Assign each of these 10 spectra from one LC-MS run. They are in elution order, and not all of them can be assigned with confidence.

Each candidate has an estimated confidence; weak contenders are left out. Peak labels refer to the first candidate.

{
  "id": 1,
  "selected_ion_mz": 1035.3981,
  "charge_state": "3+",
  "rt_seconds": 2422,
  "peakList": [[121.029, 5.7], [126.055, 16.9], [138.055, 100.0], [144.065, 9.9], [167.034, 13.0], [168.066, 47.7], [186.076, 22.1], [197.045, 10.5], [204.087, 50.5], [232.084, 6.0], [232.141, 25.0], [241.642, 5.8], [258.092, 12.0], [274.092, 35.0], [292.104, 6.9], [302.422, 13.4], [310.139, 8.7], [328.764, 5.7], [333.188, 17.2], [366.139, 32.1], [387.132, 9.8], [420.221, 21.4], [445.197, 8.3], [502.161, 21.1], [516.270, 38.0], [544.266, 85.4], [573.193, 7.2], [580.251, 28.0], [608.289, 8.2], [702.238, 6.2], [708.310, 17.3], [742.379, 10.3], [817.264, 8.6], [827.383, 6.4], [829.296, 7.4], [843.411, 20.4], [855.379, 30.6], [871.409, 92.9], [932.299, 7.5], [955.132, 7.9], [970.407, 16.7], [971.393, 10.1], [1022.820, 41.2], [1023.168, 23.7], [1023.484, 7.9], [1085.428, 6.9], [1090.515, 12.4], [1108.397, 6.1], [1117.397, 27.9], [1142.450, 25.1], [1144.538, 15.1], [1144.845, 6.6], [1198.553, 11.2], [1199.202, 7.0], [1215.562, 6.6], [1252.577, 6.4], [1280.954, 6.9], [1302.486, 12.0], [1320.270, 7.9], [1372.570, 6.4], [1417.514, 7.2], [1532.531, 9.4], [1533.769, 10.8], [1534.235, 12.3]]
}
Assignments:
| m/z | ion |
|---|---|
| 232.141 | y2 |
| 333.188 | y3 |
| 387.132 | int. EPC(cam) |
| 420.221 | y4 |
| 445.197 | b3 |
| 502.161 | int. PC(cam)ED |
| 516.270 | a4 |
| 544.266 | b4 |
| 573.193 | int. PC(cam)EDA |
| 580.251 | y5 |
| 702.238 | int. PC(cam)EDAE |
| 708.310 | y6 |
| 843.411 | a7 |
| 855.379 | y7 |
| 871.409 | b7 |
| 970.407 | y8 |
| 1085.428 | y9 |
| 1108.397 | y19-H2O++ |
| 1117.397 | y19++ |
| 1142.450 | y10 |
| 1280.954 | y22++ |
| 1302.486 | y11 |
| 1372.570 | b11 |
| 1417.514 | y12 |
| 1532.531 | y13 |
Candidate peptides:
- RQC(cam)VPTEPC(cam)EDAEDDC(cam)GN(deam)DFQC(cam)STGR, high
Modifications: carbamidomethylation on C3, carbamidomethylation on C9, carbamidomethylation on C16, deamidation on N18 and carbamidomethylation on C22 | Formula: C119H182N38O52S4 | Explained intensity: 46% | Bonds covered: 16 of 25 | Protein match: Complement component C9 (C9, P02748) | Protein positions: 86-111 | Species: Homo sapiens

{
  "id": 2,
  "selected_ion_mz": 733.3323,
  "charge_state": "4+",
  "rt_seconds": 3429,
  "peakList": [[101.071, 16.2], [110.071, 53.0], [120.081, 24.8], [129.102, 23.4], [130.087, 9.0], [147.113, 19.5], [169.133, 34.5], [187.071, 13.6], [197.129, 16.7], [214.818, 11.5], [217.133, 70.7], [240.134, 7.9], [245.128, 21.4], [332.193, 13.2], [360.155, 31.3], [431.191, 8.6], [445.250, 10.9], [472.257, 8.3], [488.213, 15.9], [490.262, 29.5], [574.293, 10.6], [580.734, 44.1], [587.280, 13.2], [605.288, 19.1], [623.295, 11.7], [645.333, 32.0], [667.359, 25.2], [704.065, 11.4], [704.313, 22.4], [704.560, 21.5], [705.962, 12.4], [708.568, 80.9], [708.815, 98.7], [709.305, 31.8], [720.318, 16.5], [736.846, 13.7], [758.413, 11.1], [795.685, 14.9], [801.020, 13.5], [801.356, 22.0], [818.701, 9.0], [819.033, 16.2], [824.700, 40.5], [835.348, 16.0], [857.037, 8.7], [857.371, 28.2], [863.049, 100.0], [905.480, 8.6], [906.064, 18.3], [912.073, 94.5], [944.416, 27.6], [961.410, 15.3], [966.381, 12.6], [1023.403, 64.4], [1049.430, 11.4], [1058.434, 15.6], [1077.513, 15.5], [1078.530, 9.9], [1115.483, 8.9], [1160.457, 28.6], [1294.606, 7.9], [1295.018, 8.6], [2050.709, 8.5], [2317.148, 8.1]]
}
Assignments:
| m/z | ion |
|---|---|
| 101.071 | immonium Q |
| 110.071 | immonium H |
| 120.081 | immonium F |
| 129.102 | y1-H2O |
| 130.087 | y1-NH3 |
| 147.113 | y1 |
| 169.133 | a2 |
| 187.071 | int. DA |
| 197.129 | b2 |
| 217.133 | int. PF-CO |
| 245.128 | int. PF |
| 332.193 | y3 |
| 360.155 | int. PFD |
| 431.191 | int. PFDA |
| 472.257 | y5-H2O |
| 490.262 | y5 |
| 580.734 | y11++ |
| 587.280 | y6-H2O |
| 605.288 | y6 |
| 705.962 | y20+++ |
| 708.568 | y27++++ |
| 708.815 | y27++++ iso1 |
| 720.318 | y7 |
| 801.020 | y23+++ |
| 801.356 | y23+++ iso1 |
| 824.700 | y24+++ |
| 835.348 | y8 |
| 863.049 | y25+++ |
| 912.073 | y26+++ |
| 944.416 | y27+++ |
| 961.410 | y19++ |
| 966.381 | y9 |
| 1023.403 | y10 |
| 1049.430 | y20-H2O++ |
| 1058.434 | y20++ |
| 1160.457 | y11 |
Candidate peptides:
- VPFDAATLH(cam)TSTAMAAQHGMDDDGTGQK, low
- VPFD(cam)AATLHTSTAMAAQHGMDDDGTGQK, very low
Positional isomers that this scan does not fully resolve.

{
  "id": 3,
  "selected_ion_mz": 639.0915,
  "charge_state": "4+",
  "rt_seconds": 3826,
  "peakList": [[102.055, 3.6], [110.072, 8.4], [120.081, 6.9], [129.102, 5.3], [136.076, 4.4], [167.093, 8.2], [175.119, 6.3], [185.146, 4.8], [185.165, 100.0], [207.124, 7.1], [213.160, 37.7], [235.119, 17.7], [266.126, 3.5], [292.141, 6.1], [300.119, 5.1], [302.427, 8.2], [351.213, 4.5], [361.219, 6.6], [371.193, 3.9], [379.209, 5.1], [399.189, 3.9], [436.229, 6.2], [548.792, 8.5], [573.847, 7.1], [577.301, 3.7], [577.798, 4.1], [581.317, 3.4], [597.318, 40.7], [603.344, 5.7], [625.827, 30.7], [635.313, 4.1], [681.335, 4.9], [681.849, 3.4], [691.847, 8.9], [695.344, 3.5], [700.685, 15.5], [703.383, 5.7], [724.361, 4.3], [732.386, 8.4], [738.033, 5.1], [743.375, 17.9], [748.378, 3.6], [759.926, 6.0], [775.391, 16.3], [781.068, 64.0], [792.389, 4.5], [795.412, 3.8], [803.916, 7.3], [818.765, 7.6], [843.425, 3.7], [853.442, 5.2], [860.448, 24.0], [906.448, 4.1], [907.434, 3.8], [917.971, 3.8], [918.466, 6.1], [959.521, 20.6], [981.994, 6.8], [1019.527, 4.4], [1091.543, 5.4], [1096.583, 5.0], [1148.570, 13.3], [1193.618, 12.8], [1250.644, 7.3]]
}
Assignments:
| m/z | ion |
|---|---|
| 102.055 | immonium E |
| 110.072 | immonium H |
| 175.119 | y1 |
| 185.165 | a2 |
| 207.124 | int. PH-CO |
| 213.160 | b2 |
| 235.119 | int. PH |
| 266.126 | int. HQ |
| 351.213 | b7-H2O++ |
| 361.219 | y3 |
| 371.193 | int. QEI |
| 379.209 | int. LGAH |
| 548.792 | y9++ |
| 597.318 | y10++ |
| 603.344 | y5 |
| 681.335 | y11-H2O++ |
| 681.849 | y11-NH3++ |
| 700.685 | y17+++ |
| 724.361 | y18+++ |
| 732.386 | y6 |
| 743.375 | y19+++ |
| 781.068 | y20+++ |
| 795.412 | y13-NH3++ |
| 803.916 | y13++ |
| 818.765 | y21+++ |
| 843.425 | y7-NH3 |
| 853.442 | y14++ |
| 860.448 | y7 |
| 917.971 | y15++ |
| 918.466 | y15++ iso1 |
| 959.521 | y8 |
| 981.994 | y16++ |
| 1096.583 | y9 |
| 1193.618 | y10 |
Candidate peptides:
- VILGAHQEVNLE(cam)PHVQEIEVSR, low
- VILGAHQEVNLEPH(cam)VQEIEVSR, very low
- VILGAHQE(cam)VNLEPHVQEIEVSR, very low
Positional isomers that this scan does not fully resolve.

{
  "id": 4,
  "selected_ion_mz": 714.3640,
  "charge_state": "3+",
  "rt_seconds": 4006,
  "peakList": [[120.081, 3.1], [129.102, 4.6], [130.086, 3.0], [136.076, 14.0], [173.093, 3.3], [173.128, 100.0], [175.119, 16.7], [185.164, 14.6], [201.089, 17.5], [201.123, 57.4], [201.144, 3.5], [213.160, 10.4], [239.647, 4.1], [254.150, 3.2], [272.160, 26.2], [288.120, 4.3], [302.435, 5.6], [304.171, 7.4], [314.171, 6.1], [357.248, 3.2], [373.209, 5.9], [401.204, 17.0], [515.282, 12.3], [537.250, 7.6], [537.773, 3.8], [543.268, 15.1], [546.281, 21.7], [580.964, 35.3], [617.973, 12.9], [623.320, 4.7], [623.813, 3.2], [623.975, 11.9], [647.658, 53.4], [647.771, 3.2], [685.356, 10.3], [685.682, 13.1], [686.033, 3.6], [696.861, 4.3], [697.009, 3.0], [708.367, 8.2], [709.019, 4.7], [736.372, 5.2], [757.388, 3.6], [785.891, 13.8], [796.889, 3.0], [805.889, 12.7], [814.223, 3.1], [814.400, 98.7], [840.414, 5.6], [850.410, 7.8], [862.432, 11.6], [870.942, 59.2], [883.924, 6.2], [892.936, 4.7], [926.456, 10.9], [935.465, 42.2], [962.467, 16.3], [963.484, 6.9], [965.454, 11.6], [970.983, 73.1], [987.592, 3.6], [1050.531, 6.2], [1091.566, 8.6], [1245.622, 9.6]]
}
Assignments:
| m/z | ion |
|---|---|
| 120.081 | immonium F |
| 173.093 | int. AE-CO |
| 173.128 | a2 |
| 175.119 | y1 |
| 201.089 | int. AE |
| 201.123 | b2 |
| 239.647 | y3++ |
| 254.150 | b3-H2O |
| 272.160 | b3 |
| 304.171 | y4++ |
| 314.171 | int. LAE |
| 373.209 | a4 |
| 401.204 | b4 |
| 537.773 | y8-NH3++ |
| 546.281 | y8++ |
| 623.975 | y15+++ |
| 647.658 | y16+++ |
| 685.356 | y17+++ |
| 708.367 | precursor-H2O+++ |
| 736.372 | y5 |
| 757.388 | y11++ |
| 785.891 | y12++ |
| 805.889 | y13-NH3++ |
| 814.400 | y13++ |
| 862.432 | y14-NH3++ |
| 870.942 | y14++ |
| 926.456 | y15-H2O++ |
| 935.465 | y15++ |
| 962.467 | y16-NH3++ |
| 970.983 | y16++ |
| 1050.531 | b10 |
| 1091.566 | y8 |
Candidate peptides:
- SLAELGGH(cam)LDQQVEEFRR, medium
- SLAELGGHLD(cam)QQVEEFRR, very low
Positional isomers that this scan does not fully resolve.

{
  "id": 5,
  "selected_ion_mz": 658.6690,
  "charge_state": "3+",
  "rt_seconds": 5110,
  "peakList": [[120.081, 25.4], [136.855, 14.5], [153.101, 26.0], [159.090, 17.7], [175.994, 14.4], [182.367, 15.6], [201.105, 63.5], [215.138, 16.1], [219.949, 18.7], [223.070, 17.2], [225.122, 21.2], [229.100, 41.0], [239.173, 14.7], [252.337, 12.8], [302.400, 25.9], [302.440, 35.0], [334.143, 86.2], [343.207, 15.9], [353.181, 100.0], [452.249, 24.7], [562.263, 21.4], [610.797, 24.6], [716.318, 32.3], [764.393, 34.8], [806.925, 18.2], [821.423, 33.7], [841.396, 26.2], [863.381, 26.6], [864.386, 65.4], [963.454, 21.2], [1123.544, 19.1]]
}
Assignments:
| m/z | ion |
|---|---|
| 334.143 | y3 |
| 562.263 | b11++ |
| 610.797 | b12++ |
| 764.393 | b15++ |
| 841.396 | b8 |
| 1123.544 | b11 |
Candidate peptides:
- DHSHGPPLPQGPPPLLPMS, fairly high
Modifications: none | Formula: C89H136N24O25S | Explained intensity: 23% | Bonds covered: 5 of 18 | Protein match: Histidine-rich glycoprotein (HRG, P04196) | Protein positions: 305-323 | Species: Homo sapiens

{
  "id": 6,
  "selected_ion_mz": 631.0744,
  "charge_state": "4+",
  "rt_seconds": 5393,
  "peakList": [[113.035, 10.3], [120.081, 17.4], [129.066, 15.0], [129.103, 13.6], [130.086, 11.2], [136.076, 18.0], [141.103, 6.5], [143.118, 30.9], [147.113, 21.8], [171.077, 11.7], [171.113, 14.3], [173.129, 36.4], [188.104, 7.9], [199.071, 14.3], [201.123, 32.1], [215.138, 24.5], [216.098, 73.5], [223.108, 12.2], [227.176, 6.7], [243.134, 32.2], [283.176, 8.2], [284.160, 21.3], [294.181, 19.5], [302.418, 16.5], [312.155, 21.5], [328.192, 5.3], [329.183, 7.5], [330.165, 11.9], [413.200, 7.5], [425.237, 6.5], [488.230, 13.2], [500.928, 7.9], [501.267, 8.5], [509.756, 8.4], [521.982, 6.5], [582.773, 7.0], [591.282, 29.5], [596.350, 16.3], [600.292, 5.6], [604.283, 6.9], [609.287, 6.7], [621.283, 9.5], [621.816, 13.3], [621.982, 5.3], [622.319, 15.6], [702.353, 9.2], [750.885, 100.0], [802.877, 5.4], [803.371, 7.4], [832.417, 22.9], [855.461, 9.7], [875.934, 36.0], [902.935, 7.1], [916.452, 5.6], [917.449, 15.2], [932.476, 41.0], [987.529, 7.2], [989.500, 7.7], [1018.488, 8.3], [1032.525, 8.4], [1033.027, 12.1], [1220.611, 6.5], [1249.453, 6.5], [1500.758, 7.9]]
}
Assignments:
| m/z | ion |
|---|---|
| 120.081 | immonium F |
| 129.103 | y1-H2O |
| 130.086 | y1-NH3 |
| 136.076 | immonium Y |
| 147.113 | y1 |
| 173.129 | int. SI-CO |
| 188.104 | a2 |
| 199.071 | b2-NH3 |
| 201.123 | int. SI |
| 215.138 | int. LE-CO |
| 216.098 | b2 |
| 227.176 | int. IL |
| 243.134 | int. LE |
| 283.176 | int. PK(cam) |
| 312.155 | b3-NH3 |
| 329.183 | b3 |
| 330.165 | int. LES |
| 500.928 | y12+++ |
| 501.267 | y12+++ iso1 |
| 596.350 | y5 |
| 621.982 | y15+++ |
| 702.353 | y11++ |
| 750.885 | y12++ |
| 832.417 | y13++ |
| 855.461 | y7 |
| 875.934 | y14++ |
| 932.476 | y15++ |
| 1032.525 | y17++ |
| 1033.027 | y17++ iso1 |
| 1500.758 | y12 |
Candidate peptides:
- TNLESILSYPK(cam)DFTC(cam)VHQALK, medium
- TNLESILSYPKD(cam)FTC(cam)VHQALK, very low
Positional isomers that this scan does not fully resolve.

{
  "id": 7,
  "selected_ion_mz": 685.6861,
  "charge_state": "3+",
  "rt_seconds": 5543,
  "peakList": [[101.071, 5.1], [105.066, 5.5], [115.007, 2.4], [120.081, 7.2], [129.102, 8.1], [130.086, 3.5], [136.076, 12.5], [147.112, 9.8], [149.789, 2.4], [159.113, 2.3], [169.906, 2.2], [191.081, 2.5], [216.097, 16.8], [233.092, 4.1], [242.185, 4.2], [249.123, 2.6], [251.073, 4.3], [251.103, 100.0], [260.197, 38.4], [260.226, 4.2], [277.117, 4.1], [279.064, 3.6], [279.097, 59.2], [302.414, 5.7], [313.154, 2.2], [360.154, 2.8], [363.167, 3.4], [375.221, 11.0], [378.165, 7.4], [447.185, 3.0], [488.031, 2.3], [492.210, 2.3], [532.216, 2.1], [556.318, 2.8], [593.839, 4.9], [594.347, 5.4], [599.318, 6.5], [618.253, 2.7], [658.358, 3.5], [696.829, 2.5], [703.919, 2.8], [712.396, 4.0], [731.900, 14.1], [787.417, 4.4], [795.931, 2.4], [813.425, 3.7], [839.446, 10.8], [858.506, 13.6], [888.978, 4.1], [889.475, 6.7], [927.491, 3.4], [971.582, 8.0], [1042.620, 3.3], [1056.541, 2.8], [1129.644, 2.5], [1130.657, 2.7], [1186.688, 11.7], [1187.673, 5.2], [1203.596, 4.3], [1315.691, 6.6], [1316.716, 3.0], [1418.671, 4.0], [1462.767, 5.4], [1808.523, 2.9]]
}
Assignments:
| m/z | ion |
|---|---|
| 101.071 | immonium Q |
| 120.081 | immonium F |
| 129.102 | y1-H2O |
| 130.086 | y1-NH3 |
| 136.076 | immonium Y |
| 147.112 | y1 |
| 216.097 | int. SQ |
| 242.185 | y2-H2O |
| 249.123 | int. FE-CO |
| 251.103 | a2 |
| 260.197 | y2 |
| 277.117 | int. FE |
| 279.097 | b2 |
| 360.154 | b3-H2O |
| 363.167 | int. SQF |
| 378.165 | b3 |
| 447.185 | b4-H2O |
| 492.210 | int. SQFE |
| 556.318 | y10-H2O++ |
| 593.839 | y11++ |
| 658.358 | y12++ |
| 731.900 | y13++ |
| 787.417 | y14-NH3++ |
| 795.931 | y14++ |
| 839.446 | y15++ |
| 858.506 | y7 |
| 888.978 | y16++ |
| 889.475 | y16++ iso1 |
| 971.582 | y8 |
| 1042.620 | y9 |
| 1129.644 | y10 |
| 1186.688 | y11 |
| 1462.767 | y13 |
Candidate peptides:
- DYVSQFEGSALGK(cm)QLNLK, medium

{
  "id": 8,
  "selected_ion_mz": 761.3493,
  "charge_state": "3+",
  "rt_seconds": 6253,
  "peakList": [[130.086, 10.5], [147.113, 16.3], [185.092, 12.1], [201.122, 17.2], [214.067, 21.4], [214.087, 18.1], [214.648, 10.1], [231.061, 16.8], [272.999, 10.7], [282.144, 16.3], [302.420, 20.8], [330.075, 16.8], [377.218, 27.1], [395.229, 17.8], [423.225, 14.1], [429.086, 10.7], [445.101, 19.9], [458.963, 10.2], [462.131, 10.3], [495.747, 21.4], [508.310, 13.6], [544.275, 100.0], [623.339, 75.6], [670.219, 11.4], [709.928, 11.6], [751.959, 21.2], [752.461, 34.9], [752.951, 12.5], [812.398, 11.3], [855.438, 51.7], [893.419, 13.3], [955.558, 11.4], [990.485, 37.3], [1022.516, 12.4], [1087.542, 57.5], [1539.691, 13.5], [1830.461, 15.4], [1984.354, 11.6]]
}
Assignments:
| m/z | ion |
|---|---|
| 130.086 | y1-NH3 |
| 147.113 | y1 |
| 185.092 | int. PS |
| 201.122 | int. SI |
| 231.061 | int. DD |
| 282.144 | int. PPS |
| 330.075 | b3 |
| 395.229 | int. PPSI |
| 423.225 | y3 |
| 445.101 | b4 |
| 495.747 | y8++ |
| 508.310 | int. PPSIL |
| 544.275 | y9++ |
| 623.339 | int. PPSILD |
| 670.219 | b6 |
| 855.438 | y15++ |
| 990.485 | y8 |
| 1087.542 | y9 |
Candidate peptides:
- C(pyrocam)ADDQPPSILDPPDQVQFEK, low

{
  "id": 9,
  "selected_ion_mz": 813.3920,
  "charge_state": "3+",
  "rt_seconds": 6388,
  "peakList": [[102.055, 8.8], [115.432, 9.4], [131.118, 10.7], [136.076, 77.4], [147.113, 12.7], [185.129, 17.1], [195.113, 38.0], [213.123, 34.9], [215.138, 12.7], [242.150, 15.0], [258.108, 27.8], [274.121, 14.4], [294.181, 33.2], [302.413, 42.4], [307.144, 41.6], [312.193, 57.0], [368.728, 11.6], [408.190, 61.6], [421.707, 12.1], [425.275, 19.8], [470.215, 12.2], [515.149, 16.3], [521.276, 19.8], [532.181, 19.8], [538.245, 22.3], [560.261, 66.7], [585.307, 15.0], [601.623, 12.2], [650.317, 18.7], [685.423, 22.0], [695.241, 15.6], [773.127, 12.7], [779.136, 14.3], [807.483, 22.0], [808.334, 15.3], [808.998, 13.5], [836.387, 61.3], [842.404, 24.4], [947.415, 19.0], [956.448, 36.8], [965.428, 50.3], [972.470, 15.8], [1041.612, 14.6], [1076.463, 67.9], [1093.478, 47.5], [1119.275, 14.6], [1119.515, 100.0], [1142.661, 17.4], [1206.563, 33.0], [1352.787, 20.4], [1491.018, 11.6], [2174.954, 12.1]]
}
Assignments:
| m/z | ion |
|---|---|
| 102.055 | immonium E |
| 136.076 | immonium Y |
| 147.113 | y1 |
| 185.129 | a2 |
| 195.113 | b2-H2O |
| 213.123 | b2 |
| 215.138 | int. IT |
| 242.150 | int. IQ |
| 258.108 | int. QE |
| 274.121 | int. LC(cam) |
| 294.181 | b3-H2O |
| 307.144 | y2 |
| 312.193 | b3 |
| 408.190 | y3 |
| 425.275 | b4 |
| 521.276 | y4 |
| 532.181 | int. C(cam)QEN |
| 538.245 | y9-H2O++ |
| 585.307 | b5 |
| 650.317 | y5 |
| 836.387 | y7 |
| 842.404 | b7 |
| 947.415 | y8-H2O |
| 956.448 | b8 |
| 965.428 | y8 |
| 1076.463 | y9-NH3 |
| 1093.478 | y9 |
| 1119.515 | b9 |
| 1206.563 | y10 |
Candidate peptides:
- (+26)-VSVLC(cam)QENYLIQEGEEITC(cam)K, fairly high
Modifications: an acetaldehyde adduct on the N-terminus, carbamidomethylation on C5 and carbamidomethylation on C19 | Explained intensity: 71% | Bonds covered: 16 of 19 | Protein match: Complement factor H (CFH, P08603) | Protein positions: 835-854 | Species: Homo sapiens

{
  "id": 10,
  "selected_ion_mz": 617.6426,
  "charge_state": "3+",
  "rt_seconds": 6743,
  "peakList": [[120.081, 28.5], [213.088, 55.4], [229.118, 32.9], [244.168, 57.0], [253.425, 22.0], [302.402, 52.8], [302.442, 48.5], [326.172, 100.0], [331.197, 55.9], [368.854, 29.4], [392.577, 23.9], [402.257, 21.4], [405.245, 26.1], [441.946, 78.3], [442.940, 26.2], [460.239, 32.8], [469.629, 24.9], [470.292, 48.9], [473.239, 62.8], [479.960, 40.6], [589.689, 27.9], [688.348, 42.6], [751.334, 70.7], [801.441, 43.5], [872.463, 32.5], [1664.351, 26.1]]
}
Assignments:
| m/z | ion |
|---|---|
| 120.081 | immonium F |
| 213.088 | b2 |
| 229.118 | int. DL |
| 244.168 | y2 |
| 326.172 | b3 |
| 331.197 | y3 |
| 460.239 | y4 |
| 473.239 | b4 |
| 688.348 | y6 |
| 751.334 | b6 |
| 801.441 | y7 |
| 872.463 | y8 |
Candidate peptides:
- (+26)-ADLFYDVEALDLESPK, fairly high
Modifications: an acetaldehyde adduct on the N-terminus | Explained intensity: 55% | Bonds covered: 10 of 15 | Protein match: Histidine-rich glycoprotein (HRG, P04196) | Protein positions: 220-235 | Species: Homo sapiens

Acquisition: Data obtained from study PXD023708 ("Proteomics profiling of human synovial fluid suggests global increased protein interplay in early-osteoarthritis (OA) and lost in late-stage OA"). The sample under study is from Homo sapiens. Sample conditions: material: synovial fluid; clinical group: knee osteoarthritis. enzyme=trypsin. The fragmentation method was HCD, and the measurements were made on Q Exactive HF-X.